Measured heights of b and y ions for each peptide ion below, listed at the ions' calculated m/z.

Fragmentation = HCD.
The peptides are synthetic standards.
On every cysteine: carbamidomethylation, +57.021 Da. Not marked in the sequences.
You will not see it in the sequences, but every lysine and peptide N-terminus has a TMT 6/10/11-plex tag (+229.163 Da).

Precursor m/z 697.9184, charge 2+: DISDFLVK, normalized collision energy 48
345.197=100 [b1]
376.276=46 [y1]
458.281=18 [b2]
475.344=21 [y2]
545.313=11 [b3]
588.428=5 [y3]
660.340=99 [b4]
735.497=7 [y4]
807.409=27 [b5]
850.524=1 [y5]
920.493=10 [b6]
937.556=2 [y6]
1019.561=2 [b7]
1050.640=1 [y7]